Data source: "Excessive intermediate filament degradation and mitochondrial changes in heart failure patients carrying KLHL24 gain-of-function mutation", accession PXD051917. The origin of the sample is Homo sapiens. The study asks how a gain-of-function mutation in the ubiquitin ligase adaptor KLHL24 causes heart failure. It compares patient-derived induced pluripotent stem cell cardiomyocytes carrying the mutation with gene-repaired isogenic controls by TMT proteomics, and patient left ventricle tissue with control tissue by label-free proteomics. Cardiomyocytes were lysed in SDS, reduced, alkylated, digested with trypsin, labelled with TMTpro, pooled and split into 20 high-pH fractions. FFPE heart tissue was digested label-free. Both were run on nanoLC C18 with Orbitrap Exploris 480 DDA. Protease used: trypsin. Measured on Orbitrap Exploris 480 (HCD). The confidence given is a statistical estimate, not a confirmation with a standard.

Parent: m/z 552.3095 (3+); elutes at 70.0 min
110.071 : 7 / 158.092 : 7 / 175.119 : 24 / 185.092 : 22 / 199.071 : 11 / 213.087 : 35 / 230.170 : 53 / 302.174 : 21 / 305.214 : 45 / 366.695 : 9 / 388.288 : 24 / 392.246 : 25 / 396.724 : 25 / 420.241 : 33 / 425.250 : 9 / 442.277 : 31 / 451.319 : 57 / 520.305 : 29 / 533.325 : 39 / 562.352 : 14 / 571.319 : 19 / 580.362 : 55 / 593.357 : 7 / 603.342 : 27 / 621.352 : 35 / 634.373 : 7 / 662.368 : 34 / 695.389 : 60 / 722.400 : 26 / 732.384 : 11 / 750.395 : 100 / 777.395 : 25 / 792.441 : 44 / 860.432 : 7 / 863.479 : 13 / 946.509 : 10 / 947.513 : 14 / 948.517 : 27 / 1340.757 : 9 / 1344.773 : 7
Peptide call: [TMTpro]-SQTELPDEK[TMTpro]
How sure: firm, 99%
Mods: a TMTpro tag on the N-terminus and a TMTpro tag on K9; Formula: C59[13C]14H121N13[15N]4O25; Theoretical neutral mass: 1653.9071 Da; Error: -0.2 ppm; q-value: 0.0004; Organism: Homo sapiens; Measured neutral mass: 1653.907 Da
Ion assignments: 185.09 (int(PD-CO)), 213.09 (int(PD)), 305.21 (intact tag), 392.25 (b1), 396.72 (y4++), 451.32 (y1), 520.31 (b2), 562.35 (y2-H2O), 580.36 (y2), 593.36 (a3), 603.34 (b3-H2O), 621.35 (b3), 695.39 (y3), 722.40 (a4), 732.38 (b4-H2O), 750.40 (b4), 792.44 (y4), 863.48 (b5)